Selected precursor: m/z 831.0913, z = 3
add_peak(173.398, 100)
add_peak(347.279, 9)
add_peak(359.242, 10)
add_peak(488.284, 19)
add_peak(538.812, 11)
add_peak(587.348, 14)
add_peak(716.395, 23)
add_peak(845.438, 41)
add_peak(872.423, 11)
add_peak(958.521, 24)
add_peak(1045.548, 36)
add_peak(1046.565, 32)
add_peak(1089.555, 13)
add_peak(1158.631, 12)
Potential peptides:
1) ASADVLGLYGAADELSLEEVEALR, 0.90
Elemental formula: C108H175N27O40; Error: +1.2 ppm; Share of listed intensity explained: 54%; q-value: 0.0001; Residues the ladder does not order: A1-A12, D13-E14, A22-R24
Peak annotations: 359.242 -> y3, 488.284 -> y4, 587.348 -> y5, 716.395 -> y6, 845.438 -> y7, 958.521 -> y8, 1045.548 -> y9, 1158.631 -> y10, 1089.555 -> b12

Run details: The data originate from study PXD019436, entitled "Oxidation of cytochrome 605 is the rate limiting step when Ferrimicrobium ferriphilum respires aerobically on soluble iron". Sample: Ferrimicrobium acidiphilum DSM 19497. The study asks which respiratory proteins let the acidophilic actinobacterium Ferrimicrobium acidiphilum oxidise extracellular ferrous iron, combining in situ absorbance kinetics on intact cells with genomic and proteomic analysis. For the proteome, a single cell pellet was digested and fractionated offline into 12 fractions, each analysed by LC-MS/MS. Recorded for this sample: run type: fraction series; strain: DSM 19497; material: cells; fraction: basic reverse phase fraction 09. Digestion enzyme: trypsin. For these measurements the instrument was Orbitrap Fusion and fragmentation was done by HCD.